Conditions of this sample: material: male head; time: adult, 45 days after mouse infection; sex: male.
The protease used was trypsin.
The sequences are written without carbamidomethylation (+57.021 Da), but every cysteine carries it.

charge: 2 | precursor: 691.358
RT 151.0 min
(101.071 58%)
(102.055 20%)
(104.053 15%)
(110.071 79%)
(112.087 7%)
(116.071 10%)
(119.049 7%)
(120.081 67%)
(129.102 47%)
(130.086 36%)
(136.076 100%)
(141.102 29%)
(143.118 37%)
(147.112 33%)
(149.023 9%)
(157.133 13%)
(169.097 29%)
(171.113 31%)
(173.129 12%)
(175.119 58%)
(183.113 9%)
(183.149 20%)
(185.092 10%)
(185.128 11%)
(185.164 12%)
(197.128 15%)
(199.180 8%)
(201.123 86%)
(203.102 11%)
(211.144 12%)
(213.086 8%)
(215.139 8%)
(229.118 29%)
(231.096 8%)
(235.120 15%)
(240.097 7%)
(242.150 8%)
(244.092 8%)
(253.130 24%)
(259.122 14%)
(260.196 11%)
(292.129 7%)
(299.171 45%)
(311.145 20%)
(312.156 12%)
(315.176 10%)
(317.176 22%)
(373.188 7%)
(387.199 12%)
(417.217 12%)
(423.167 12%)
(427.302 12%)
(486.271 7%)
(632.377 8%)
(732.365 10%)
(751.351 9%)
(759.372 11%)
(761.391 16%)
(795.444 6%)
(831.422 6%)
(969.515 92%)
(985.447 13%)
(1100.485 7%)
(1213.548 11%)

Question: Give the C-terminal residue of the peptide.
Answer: K, lysine.

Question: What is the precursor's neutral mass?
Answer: Neutral mass = 2 × (m/z − 1.00728) = 1380.701 Da.

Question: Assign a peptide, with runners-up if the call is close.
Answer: DLTEQYMQLLK
Confidence: 99%

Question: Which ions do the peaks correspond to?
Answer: immonium Q at 101.071, immonium E at 102.055, immonium M at 104.053, y(1)-H2O at 129.102, y(1)-NH3 at 130.086, immonium Y at 136.076, y(1) at 147.112, a(2) at 201.123, b(2) at 229.118, y(2) at 260.196, b(3)-H2O at 312.156, MQL internal at 373.188, QYM internal at 423.167, MQLL internal at 486.271, y(5) at 632.377, y(6) at 795.444

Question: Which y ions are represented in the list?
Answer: y1, y2, y5 and y6.

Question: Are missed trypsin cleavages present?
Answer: No, none.

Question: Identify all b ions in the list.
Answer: b2.